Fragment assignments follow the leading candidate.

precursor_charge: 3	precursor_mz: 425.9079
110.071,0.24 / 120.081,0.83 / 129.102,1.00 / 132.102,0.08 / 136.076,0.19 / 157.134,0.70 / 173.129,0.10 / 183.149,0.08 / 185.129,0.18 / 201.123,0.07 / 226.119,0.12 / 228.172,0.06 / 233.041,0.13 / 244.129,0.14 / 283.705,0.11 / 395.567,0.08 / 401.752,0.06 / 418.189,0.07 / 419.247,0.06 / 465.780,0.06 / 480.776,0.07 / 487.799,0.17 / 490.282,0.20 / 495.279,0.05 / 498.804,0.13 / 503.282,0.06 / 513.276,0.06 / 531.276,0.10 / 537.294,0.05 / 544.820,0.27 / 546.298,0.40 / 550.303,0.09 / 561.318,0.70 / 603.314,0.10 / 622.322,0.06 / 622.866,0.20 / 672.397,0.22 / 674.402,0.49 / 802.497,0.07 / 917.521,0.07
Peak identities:
- 419.25: y3
- 490.28: y4
- 561.32: y5
- 674.40: y6
- 802.50: y7
- 401.75: y7(2+)
- 917.52: y8
- 546.30: y10(2+)
- 185.13: b2
- 537.29: y10-H2O(2+)
- 157.13: a2
Possible identities:
* ALSSDKIAALRM (99%)
Elemental formula: C54H98N16O17S | Calculated mass: 1274.7017 Da | Precursor mass error: +0.2 ppm | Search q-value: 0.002 | Protein match: COMM domain-containing protein 8 (COMMD8, Q9NX08) | Protein positions: 127-138 | Species: Homo sapiens | Precursor neutral mass: 1274.702 Da | Stretches of unproven order: A1-L2, L10-M12

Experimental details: The study covers Escherichia coli and Homo sapiens. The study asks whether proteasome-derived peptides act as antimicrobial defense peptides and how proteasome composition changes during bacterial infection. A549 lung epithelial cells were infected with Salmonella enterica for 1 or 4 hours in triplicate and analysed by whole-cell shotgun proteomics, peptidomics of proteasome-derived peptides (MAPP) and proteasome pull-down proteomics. Sample conditions: strain: A549; material: cells. These peptides were analyzed without prior protease digestion. Instrument: Orbitrap Exploris 480; fragmentation: HCD.